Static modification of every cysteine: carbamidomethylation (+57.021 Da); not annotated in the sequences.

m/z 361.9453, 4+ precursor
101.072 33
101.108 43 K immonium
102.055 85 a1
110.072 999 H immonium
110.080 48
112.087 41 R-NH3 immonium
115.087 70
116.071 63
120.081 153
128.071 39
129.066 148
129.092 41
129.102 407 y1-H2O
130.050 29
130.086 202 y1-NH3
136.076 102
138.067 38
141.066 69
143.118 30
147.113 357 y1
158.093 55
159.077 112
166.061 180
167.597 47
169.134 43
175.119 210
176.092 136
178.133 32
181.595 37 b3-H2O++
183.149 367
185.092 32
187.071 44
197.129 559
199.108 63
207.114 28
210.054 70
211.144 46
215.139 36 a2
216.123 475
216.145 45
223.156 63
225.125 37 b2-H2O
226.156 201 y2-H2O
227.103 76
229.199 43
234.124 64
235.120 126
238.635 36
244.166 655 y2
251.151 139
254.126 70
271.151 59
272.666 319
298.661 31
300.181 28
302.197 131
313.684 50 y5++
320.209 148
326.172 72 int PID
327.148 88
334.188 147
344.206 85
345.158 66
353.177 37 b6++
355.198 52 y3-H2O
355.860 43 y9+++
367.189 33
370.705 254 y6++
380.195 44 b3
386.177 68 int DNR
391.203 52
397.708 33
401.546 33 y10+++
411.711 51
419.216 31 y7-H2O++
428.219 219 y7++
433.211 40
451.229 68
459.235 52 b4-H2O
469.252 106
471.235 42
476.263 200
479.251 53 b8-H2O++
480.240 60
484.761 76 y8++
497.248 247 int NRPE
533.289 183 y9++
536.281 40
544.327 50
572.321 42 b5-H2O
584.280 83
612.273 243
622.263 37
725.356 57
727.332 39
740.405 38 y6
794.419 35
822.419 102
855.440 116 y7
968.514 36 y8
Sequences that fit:
1) EIHPIDNRPEPK | 99%
PTMs: none
Molecular formula: C63H101N19O20
Monoisotopic mass: 1443.7470 Da
Intensity explained: 43%
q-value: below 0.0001
From protein: Ribosome biogenesis protein BOP1 homolog (Y48B6A.1, Q9U2A9)
Species: Caenorhabditis elegans
Neutral mass: 1443.752 Da
Stretches of unproven order: E1-I2, R8-E10

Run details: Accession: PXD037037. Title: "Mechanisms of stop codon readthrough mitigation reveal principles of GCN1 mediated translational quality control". The study's record names Caenorhabditis elegans and Homo sapiens. Proteins were digested with trypsin. MS2 spectra: HCD, acquired on Q Exactive HF.